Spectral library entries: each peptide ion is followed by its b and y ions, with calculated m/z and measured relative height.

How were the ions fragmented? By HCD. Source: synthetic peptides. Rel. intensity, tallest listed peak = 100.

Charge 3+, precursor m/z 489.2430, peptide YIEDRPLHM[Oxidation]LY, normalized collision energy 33
182.081 100 y1+
277.155 17 b2+
295.165 21 y2+
442.201 13 y3+
473.252 31 y7++
512.764 24 b8++
530.766 9 y8++
579.260 10 y4+
586.282 13 b9++
595.287 37 y9++
651.829 25 y10++
887.462 16 b7+

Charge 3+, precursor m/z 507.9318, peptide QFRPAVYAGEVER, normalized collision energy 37
175.119 65 y1+
300.666 5 b5++
304.162 12 y2+
403.230 32 y3+
432.235 11 b3+
532.273 11 y4+
589.294 100 y5+
600.325 34 b5+
660.331 78 y6+
699.394 60 b6+
823.394 33 y7+
862.457 18 b7+

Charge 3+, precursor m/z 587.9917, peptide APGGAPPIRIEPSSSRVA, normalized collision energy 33
169.097 6 b2+
189.123 1 y2+
226.119 2 b3+
283.140 19 b4+
352.190 2 y7++
354.177 7 b5+
409.238 1 b9++
432.257 1 y4+
451.230 1 b6+
519.289 1 y5+
530.301 1 b11++
551.304 1 y10++
606.321 1 y6+
607.846 1 y11++
656.373 10 y12++
661.367 1 b8+
703.373 11 y7+
704.899 94 y13++
740.418 9 y14++
768.928 21 y15++
797.439 100 y16++
832.416 1 y8+
845.965 7 y17++
945.500 1 y9+
1059.595 1 b11+

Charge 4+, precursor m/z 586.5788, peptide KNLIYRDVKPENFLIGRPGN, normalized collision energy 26
133.061 21 y1+
287.135 7 y3+
307.174 7 y6++
500.258 63 y5+
501.790 5 b8++
539.963 34 b13+++
565.838 5 b9++
577.658 39 b14+++
613.342 100 y6+
615.352 9 b15+++
701.057 15 y18+++
726.426 30 y7+
735.907 18 b12++
739.071 41 y19+++
809.441 20 b13++
865.983 12 b14++
873.494 6 y8+

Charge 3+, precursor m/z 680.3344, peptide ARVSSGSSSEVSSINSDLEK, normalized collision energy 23
147.113 6 y1+
228.146 1 b2+
276.155 5 y2+
389.239 2 y3+
409.716 4 y7++
414.246 1 b4+
453.232 4 y8++
474.723 44 b10++
496.748 16 y9++
504.266 4 y4+
524.257 57 b11++
546.283 13 y10++
567.773 33 b12++
591.298 12 y5+
610.804 2 y11++
611.289 7 b13++
645.331 8 b7+
654.320 2 y12++
667.831 4 b14++
705.341 65 y6+
724.852 5 b15++
732.363 15 b8+
768.368 3 b16++
818.425 31 y7+
825.882 1 b17++
882.424 4 b18++
905.457 45 y8+
946.945 4 b19++
948.438 68 b10+
992.490 100 y9+
1047.506 18 b11+
1091.558 19 y10+
1134.539 4 b12+
1220.600 2 y11+
1221.571 4 b13+

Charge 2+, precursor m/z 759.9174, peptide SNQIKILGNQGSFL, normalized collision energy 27
132.102 5 y1+
202.082 17 b2+
279.170 100 y2+
330.141 64 b3+
366.202 8 y3+
399.248 3 b7++
423.224 8 y4+
443.225 45 b4+
484.780 4 b9++
548.809 19 b10++
551.282 18 y5+
571.320 10 b5+
577.320 19 b11++
620.836 19 b12++
659.380 3 y12++
665.325 8 y6+
684.404 51 b6+
694.370 8 b13++
722.347 28 y7+
797.488 90 b7+
835.431 17 y8+
854.509 13 b8+
948.515 8 y9+
968.552 17 b9+
1076.610 36 y10+
1096.611 22 b10+
1153.632 12 b11+
1189.694 16 y11+
1240.664 38 b12+
1317.753 3 y12+

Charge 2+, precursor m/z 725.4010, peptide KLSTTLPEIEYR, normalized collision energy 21
242.186 21 b2+
329.218 5 b3+
338.182 36 y2+
467.225 4 y3+
531.314 12 b5+
580.309 10 y4+
644.398 58 b6+
661.354 5 y11++
806.404 100 y6+
870.493 6 b8+
919.488 25 y7+
1020.536 16 y8+
1112.620 30 b10+
1121.584 11 y9+
1208.616 56 y10+
1275.683 4 b11+
1321.700 28 y11+

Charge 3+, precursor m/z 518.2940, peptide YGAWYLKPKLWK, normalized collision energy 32
147.113 14 y1+
221.092 44 b2+
292.129 10 b3+
333.192 20 y2+
336.216 6 y5++
400.263 5 y6++
446.276 8 y3+
456.805 5 y7++
478.208 14 b4+
538.337 30 y8++
574.371 3 y4+
610.845 1 b10++
631.376 36 y9++
641.272 3 b5+
666.895 27 y10++
671.424 52 y5+
695.406 100 y11++
703.885 1 b11++
754.356 1 b6+
799.519 21 y6+
912.603 17 y7+
1075.666 12 y8+
1261.746 2 y9+

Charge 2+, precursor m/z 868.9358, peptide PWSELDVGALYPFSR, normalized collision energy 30
175.119 72 y1+
284.139 84 b2+
371.171 27 b3+
500.214 33 b4+
506.272 88 y4+
669.336 31 y5+
910.478 100 y8+
1009.547 58 y9+
1124.573 86 y10+
1366.700 33 y12+
1453.732 54 y13+

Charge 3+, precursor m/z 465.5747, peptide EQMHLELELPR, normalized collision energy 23
136.589 6 y2++
175.119 7 y1+
193.132 5 y3++
257.653 2 y4++
258.108 3 b2+
272.172 71 y2+
314.195 23 y5++
384.671 3 b6++
385.256 76 y3+
435.258 2 y7++
441.213 1 b7++
503.788 22 y8++
514.298 100 y4+
526.208 2 b4+
569.308 51 y9++
627.382 48 y5+
633.337 3 y10++
639.292 1 b5+
756.425 6 y6+
768.334 6 b6+
869.509 6 y7+
881.419 1 b7+
1010.461 3 b8+

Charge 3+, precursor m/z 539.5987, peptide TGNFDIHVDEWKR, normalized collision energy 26
159.076 33 b2+
175.119 7 y1+
273.119 11 b3+
309.672 2 y4++
393.182 2 b7++
416.719 5 y6++
420.188 2 b4+
485.249 24 y7++
489.293 2 y3+
535.215 3 b5+
541.791 48 y8++
599.304 38 y9++
618.336 9 y4+
672.838 76 y10++
721.839 10 b12++
729.860 100 y11++
733.363 16 y5+
758.371 91 y12++
832.431 13 y6+
969.490 8 y7+

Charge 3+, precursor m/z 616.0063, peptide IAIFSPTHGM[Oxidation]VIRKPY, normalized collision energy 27
182.081 3 y1+
185.128 40 b2+
279.134 6 y2+
298.213 11 b3+
407.229 2 y3+
445.281 1 b4+
490.273 1 y8++
532.313 1 b5+
558.803 5 y9++
563.330 3 y4+
609.327 3 y10++
657.853 33 y11++
676.414 1 y5+
701.369 62 y12++
774.903 100 y13++
831.445 67 y14++
832.969 1 b15++
866.964 39 y15++
867.472 32 b8+
922.518 1 y7+
979.539 4 y8+
1116.598 1 y9+
1314.699 1 y11+

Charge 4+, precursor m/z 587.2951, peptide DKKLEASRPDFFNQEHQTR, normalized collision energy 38
175.119 100 y1+
244.129 17 b2+
271.146 21 y4++
276.167 15 y2+
404.225 33 y3+
541.284 76 y4+
570.804 9 b10++
621.291 12 y15+++
644.338 11 b11++
658.985 11 y16+++
670.327 28 y5+
701.684 10 y17+++
709.826 8 y11++
798.385 12 y6+
866.911 18 y14++
912.428 14 y7+
931.432 34 y15++
987.974 18 y16++
1206.565 9 y9+